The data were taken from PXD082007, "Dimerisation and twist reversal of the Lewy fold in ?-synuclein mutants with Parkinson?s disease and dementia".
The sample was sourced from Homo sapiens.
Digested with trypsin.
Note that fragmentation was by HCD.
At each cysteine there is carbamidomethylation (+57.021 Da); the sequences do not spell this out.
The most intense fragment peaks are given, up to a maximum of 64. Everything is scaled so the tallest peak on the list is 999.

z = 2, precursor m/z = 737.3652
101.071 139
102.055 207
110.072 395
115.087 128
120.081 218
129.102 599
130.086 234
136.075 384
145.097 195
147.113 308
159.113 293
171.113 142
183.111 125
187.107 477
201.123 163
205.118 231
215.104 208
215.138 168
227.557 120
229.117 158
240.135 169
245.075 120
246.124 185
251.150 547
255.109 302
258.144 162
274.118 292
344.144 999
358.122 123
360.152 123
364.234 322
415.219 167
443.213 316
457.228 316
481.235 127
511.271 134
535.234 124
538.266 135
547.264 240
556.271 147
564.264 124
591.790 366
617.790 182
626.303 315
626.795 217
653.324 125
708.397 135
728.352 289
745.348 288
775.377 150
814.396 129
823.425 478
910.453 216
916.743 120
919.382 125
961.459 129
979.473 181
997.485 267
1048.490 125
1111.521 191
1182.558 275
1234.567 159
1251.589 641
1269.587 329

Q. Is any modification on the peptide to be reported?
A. None.

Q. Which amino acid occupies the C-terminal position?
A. That is serine (S).

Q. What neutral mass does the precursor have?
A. Take the m/z, subtract 1.00728, multiply what remains by 2, and you get 1472.716 Da.

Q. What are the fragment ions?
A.
1251.59 b13-H2O
251.15 b2
823.43 b8
187.11 y2-H2O
110.07 immonium H
591.79 b12++
1269.59 b13
364.23 b3
626.30 b13-H2O++
728.35 prec-H2O++
1182.56 b12
997.49 b10
547.26 b11-H2O++
205.12 y2
626.80 b13-NH3++
910.45 b9
1111.52 b11
979.47 b10-H2O
240.14 internal LGS-H2O
201.12 internal SL
258.14 internal LGS
229.12 internal LD
556.27 b11++
171.11 internal LG
708.40 b7
183.11 internal SL-H2O
564.26 y6
360.15 internal SSNA

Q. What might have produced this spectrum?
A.
#1 LHLGSSLDSSNASVS [99%]

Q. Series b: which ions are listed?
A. b2, b3, b7, b8, b9, b10, b11, b12 and b13.

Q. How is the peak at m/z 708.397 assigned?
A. The annotation at m/z 708.397 is b7, which stands for the first 7 residues (LHLGSSL), charge 1+.